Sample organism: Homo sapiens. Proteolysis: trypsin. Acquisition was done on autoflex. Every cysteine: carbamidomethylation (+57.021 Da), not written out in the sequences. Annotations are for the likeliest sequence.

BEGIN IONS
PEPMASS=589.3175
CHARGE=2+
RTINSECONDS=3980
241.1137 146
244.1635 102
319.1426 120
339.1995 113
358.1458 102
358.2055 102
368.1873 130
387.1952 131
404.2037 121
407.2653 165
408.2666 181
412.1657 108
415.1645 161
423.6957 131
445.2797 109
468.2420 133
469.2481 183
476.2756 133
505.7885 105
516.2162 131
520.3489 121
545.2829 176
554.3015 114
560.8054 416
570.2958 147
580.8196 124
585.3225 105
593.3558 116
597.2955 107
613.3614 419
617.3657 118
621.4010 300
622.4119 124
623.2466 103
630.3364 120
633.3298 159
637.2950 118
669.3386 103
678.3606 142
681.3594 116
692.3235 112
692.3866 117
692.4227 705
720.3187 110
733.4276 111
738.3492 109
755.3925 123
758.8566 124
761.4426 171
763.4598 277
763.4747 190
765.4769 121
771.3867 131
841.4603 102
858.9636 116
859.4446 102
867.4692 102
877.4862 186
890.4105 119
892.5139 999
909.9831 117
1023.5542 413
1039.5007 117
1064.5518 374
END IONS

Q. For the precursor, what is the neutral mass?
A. By the relation M = (m/z − 1.00728) × 2, M is 1176.620 Da.

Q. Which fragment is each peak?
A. 358.1458: internal PME, 407.2653: y3, 415.1645: b4, 520.3489: y4, 560.8054: y10²⁺, 621.4010: y5, 763.4747: y7, 892.5139: y8, 1023.5542: y9

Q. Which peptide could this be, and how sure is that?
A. GPMEAATLFLK, probability 99%

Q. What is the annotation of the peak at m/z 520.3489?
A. m/z 520.3489 is identified as y4, representing the last 4 residues (LFLK), charge 1+.

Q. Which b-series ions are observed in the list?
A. b4.

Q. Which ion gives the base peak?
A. The peak at m/z 892.5139 is assigned to y8, which represents the last 8 residues (EAATLFLK), charge 1+.